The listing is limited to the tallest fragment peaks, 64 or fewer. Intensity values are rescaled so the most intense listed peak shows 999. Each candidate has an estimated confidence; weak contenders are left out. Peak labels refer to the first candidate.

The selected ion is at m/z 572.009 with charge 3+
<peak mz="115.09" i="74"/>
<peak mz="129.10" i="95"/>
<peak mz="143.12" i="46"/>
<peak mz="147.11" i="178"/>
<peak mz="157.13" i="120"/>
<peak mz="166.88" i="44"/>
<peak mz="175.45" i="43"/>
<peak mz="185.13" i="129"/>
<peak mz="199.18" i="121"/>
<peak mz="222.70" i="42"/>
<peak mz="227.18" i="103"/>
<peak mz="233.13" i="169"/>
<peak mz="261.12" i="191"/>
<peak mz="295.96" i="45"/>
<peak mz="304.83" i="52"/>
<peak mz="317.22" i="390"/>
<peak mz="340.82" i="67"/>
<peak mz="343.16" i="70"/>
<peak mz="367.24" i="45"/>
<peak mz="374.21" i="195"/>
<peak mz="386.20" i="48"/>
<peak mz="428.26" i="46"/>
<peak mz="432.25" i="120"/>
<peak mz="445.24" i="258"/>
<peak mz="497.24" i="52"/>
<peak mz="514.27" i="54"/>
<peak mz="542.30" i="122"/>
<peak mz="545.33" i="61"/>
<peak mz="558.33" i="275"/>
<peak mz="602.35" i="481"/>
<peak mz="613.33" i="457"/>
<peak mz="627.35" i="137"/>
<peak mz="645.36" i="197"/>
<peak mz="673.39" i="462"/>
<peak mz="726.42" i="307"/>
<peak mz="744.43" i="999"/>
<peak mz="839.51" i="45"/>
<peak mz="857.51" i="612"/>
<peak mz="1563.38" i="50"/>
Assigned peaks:
147.11  y1+
317.22  y3+
432.25  y4+
545.33  y5+
602.35  y6+
673.39  y7+
261.12  b2+
374.21  b3+
445.24  b4+
558.33  b5+
645.36  b6+
744.43  b7+
857.51  b8+
129.10  y1-H2O+
627.35  b6-H2O+
726.42  b7-H2O+
839.51  b8-H2O+
233.13  a2+
157.13  int LA-CO
185.13  int LA
199.18  int LL-CO
227.18  int LL
343.16  int GLDG
Peptide call: PYLALSVLLAAGLDGIK
Estimated confidence: 99%
Matched intensity: 82%; Bonds covered: 13 of 16; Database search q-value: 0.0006; Taxon: Bacillus subtilis; Neutral mass: 1713.005 Da; Cleavage: one end was not made by the enzyme; Residues the ladder does not order: P1-Y2, L9-A10, G15-I16

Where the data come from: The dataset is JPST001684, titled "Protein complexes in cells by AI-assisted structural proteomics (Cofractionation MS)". Organism: Bacillus subtilis subsp. subtilis str. 168. Digest: trypsin. The measurements were made on Q Exactive.